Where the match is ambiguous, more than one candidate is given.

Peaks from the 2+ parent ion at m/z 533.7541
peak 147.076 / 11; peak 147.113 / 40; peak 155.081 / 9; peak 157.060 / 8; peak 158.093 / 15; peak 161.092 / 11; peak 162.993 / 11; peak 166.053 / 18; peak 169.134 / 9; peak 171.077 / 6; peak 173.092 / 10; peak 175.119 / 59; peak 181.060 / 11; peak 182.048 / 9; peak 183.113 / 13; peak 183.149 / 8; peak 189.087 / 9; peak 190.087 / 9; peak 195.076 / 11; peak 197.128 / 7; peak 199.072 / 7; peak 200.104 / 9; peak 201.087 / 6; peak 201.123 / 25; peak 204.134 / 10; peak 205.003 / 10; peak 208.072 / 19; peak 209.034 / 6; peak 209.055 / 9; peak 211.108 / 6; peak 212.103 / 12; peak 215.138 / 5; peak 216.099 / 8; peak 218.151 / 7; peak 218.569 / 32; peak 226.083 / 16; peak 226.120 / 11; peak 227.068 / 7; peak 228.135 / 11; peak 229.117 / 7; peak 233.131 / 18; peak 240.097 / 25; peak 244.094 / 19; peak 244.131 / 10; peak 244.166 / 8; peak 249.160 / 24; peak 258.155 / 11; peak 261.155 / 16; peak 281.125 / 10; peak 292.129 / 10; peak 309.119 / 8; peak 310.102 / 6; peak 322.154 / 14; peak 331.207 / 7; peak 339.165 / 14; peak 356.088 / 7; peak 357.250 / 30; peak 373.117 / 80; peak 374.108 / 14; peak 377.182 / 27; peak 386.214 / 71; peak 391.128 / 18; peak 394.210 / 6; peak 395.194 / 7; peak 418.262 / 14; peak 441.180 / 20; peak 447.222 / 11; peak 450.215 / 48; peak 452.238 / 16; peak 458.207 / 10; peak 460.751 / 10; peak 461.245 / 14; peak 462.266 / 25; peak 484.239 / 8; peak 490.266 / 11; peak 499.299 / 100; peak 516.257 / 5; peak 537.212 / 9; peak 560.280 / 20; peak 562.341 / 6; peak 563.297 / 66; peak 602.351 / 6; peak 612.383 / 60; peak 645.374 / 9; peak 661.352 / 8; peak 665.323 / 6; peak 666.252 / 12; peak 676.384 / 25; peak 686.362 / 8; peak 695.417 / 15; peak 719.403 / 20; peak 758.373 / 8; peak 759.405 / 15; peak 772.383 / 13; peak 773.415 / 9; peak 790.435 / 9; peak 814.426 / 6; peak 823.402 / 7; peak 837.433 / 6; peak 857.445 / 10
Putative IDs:
1. ENM(ox)ILQM(ox)R, almost certain
Calculated mass: 1065.4947 Da | Precursor error: -1.0 ppm | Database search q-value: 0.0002 | Residues whose order the peaks leave open: E1-N2
Annotated peaks: {"158.093": "y1-17", "175.119": "y1", "216.099": "a2", "226.083": "b2-18", "227.068": "b2-17", "244.094": "b2", "258.155": "y2-64", "322.154": "y2", "373.117": "b3-18", "374.108": "b3-17", "386.214": "y3-64", "391.128": "b3", "450.215": "y3", "499.299": "y4-64", "563.297": "y4", "612.383": "y5-64", "676.384": "y5"}

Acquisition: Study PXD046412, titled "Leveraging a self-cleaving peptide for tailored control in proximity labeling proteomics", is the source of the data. Origin (species): Homo sapiens. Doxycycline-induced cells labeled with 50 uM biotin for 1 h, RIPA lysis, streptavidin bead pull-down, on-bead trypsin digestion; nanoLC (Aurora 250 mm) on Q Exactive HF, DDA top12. Digestion was done with trypsin. Acquisition was done on Q Exactive HF. Fragment peaks have been charge-reduced to 1+ wherever their charge could be determined.